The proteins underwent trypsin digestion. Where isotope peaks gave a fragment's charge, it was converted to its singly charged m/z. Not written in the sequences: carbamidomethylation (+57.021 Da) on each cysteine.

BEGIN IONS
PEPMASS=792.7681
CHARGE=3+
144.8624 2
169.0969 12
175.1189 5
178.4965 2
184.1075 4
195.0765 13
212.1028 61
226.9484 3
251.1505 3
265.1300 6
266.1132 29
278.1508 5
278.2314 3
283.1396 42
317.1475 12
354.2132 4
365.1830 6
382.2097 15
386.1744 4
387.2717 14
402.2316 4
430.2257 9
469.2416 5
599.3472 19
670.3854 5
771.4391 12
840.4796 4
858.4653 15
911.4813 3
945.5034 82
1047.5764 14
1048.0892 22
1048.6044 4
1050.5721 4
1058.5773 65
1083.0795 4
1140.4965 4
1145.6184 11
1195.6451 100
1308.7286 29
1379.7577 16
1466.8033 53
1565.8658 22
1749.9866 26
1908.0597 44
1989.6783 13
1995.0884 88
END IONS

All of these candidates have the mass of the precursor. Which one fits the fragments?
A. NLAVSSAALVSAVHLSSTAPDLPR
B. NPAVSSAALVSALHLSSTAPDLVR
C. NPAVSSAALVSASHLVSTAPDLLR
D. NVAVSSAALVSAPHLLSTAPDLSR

NPAVSSAALVSALHLSSTAPDLVR, labeled B.

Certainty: 0.99
Matched peaks:
y1	175.1189
y3	387.2717
y5	599.3472
y6	670.3854
y7	771.4391
y8	858.4653
y9	945.5034
y10	1058.5773
y11	1195.6451
y12	1308.7286
y13	1379.7577
y14	1466.8033
y15	1565.8658
y17	1749.9866
y19	1908.0597
y20	1995.0884
y21++	1047.5764
b2	212.1028
b3	283.1396
b4	382.2097
b5	469.2416
b2-NH3	195.0765
b3-H2O	265.1300
b3-NH3	266.1132
b4-NH3	365.1830
b12-H2O	1050.5721
a2	184.1075
a4	354.2132
internal PA	169.0969
internal LH	251.1505
internal SSAA	317.1475